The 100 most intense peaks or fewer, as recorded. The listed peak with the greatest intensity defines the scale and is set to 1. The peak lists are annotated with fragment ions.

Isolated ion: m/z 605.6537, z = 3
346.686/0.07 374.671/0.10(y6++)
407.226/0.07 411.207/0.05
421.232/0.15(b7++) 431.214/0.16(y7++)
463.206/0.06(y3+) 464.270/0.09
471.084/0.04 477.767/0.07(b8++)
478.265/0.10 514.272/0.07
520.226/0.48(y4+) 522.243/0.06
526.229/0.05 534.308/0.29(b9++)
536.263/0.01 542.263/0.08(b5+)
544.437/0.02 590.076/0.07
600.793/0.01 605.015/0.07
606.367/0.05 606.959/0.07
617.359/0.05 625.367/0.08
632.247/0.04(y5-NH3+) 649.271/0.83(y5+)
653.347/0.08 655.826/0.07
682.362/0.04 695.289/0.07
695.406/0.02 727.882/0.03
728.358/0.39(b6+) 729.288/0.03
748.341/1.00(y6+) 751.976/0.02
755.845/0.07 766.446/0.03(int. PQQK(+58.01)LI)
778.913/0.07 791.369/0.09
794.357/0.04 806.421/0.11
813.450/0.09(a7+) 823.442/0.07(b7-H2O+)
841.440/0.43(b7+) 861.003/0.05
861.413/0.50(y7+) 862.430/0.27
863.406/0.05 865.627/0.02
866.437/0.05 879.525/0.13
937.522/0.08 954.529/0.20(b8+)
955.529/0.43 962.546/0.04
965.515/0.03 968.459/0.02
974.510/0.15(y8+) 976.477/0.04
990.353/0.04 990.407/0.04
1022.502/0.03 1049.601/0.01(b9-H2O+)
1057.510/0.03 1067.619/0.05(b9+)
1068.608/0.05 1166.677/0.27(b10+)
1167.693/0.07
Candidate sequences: {"TSPQQK(+58.01)LIIVEGC(+57.02)QR": "medium, 70%"}

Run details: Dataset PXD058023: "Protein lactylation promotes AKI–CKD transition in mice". Source species: Mus musculus. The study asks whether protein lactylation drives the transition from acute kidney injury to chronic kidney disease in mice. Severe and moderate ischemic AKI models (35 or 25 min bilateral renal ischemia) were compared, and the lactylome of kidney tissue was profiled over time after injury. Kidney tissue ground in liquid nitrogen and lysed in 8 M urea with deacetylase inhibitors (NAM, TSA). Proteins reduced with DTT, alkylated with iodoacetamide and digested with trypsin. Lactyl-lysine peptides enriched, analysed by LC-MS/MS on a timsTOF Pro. Sample conditions: material: kidney. Proteins were subjected to digestion with trypsin. Source instrument: timsTOF Pro. Fragment m/z values are singly charged equivalents where a charge could be assigned, and as recorded otherwise.